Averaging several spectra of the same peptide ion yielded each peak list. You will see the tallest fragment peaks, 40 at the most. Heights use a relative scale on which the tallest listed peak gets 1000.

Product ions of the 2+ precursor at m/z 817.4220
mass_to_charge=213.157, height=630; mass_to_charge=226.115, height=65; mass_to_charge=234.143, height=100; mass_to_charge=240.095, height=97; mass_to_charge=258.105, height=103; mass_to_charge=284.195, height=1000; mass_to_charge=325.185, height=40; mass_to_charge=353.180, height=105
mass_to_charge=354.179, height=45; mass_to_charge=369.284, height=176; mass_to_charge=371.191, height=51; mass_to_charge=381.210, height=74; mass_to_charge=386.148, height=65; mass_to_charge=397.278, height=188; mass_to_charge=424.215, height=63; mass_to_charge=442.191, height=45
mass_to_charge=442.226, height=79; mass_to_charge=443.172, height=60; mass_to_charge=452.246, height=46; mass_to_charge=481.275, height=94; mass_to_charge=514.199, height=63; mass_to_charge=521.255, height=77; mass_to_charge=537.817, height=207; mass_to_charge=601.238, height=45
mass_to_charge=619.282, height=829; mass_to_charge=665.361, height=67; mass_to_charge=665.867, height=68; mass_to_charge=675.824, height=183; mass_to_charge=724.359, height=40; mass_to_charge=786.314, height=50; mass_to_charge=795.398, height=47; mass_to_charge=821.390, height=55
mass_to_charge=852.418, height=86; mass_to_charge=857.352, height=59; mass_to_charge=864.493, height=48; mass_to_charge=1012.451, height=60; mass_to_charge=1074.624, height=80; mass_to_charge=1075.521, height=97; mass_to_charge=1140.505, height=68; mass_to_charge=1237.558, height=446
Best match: VLALPGAC(+57.02)GASNAAFSK 99%
Molecular formula: C71H116N20O22S
Calculated mass: 1632.8294 Da
Matched intensity: 73%
Order not fixed by the main ion series: V1-L2, G6-A7, S11-A13, S16-K17
Annotation:
213.157,b2
226.115,internal PGA
234.143,y2
284.195,b3
369.284,a4
381.210,y3
386.148,internal PGAC(+57.02)
397.278,b4
443.172,internal PGAC(+57.02)G
452.246,y4
514.199,internal PGAC(+57.02)GA
619.282,y13^2
675.824,y14^2
724.359,y7
795.398,y8
852.418,y9
1012.451,y10
1140.505,y12
1237.558,y13

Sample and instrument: The sample is from Zea mays. Ions fragmented via CID.